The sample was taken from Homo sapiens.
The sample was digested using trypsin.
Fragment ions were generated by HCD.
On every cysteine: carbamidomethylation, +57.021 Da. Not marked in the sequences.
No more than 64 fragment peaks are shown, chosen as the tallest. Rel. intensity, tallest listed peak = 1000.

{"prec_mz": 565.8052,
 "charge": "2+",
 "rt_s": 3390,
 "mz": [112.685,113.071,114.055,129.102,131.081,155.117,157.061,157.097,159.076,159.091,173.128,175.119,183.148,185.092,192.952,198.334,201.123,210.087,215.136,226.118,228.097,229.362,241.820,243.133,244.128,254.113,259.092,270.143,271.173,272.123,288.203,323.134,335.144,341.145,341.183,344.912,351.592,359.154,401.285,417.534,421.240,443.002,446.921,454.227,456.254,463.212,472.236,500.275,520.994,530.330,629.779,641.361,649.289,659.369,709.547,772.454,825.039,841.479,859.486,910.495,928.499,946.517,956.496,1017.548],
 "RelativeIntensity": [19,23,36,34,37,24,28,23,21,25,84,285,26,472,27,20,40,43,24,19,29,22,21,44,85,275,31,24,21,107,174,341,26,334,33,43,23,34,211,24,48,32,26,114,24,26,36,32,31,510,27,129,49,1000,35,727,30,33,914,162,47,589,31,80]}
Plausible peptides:
#1 [Acetyl]-AASSLEELLR: secure, 99%
PTMs: acetylation on the N-terminus
Precursor mass error: -1.8 ppm
Protein: Vascular endothelial growth factor D (VEGFD, O43915)
Location: 46-55
Observed mass: 1129.596 Da
Residues whose order the peaks leave open: none
Peak identities: 114.055 = b1; 131.081 = int. AS-CO; 157.097 = a2; 159.076 = int. AS; 173.128 = int. SL-CO; 175.119 = y1; 185.092 = b2; 201.123 = int. SL; 243.133 = int. LE; 244.128 = a3; 254.113 = b3-H2O; 259.092 = int. EE; 271.173 = y2-NH3; 272.123 = b3; 288.203 = y2; 341.145 = b4-H2O; 359.154 = b4; 401.285 = y3; 421.240 = y7-H2O^2; 454.227 = b5-H2O; 472.236 = b5; 500.275 = y9-H2O^2; 530.330 = y4; 641.361 = y5-H2O; 659.369 = y5; 772.454 = y6; 841.479 = y7-H2O; 859.486 = y7; 928.499 = y8-H2O; 946.517 = y8; 956.496 = b9; 1017.548 = y9